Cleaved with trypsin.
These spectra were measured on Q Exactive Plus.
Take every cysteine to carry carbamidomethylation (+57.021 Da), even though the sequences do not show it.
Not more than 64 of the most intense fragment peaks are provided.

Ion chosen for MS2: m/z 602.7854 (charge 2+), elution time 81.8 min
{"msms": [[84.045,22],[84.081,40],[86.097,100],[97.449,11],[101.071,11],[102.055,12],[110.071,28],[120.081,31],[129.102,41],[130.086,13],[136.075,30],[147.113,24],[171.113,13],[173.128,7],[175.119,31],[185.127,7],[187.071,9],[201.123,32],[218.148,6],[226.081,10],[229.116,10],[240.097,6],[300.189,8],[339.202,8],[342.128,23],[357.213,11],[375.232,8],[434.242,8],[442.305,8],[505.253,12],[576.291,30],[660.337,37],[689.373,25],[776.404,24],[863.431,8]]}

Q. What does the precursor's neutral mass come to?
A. The calculation (m/z − 1.00728) × 2 returns 1203.556 Da.

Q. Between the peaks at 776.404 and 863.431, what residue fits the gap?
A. Gap of 87.027 observed, consistent with residue mass 87.032 for serine (S).

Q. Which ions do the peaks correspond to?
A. 175.119 = y1, 505.253 = y4, 576.291 = y5, 689.373 = y6, 776.404 = y7, 863.431 = y8, 342.128 = b3, 84.045 = a1, 86.097 = imm. L/I, 101.071 = imm. Q, 102.055 = imm. E

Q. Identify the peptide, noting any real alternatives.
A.
- [Gln->pyro-Glu]-QETSSLACGLR - firm, 99%

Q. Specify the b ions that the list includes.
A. b3.

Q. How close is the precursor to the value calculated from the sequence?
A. Against the calculated m/z of 602.7850, the error is +0.7 ppm.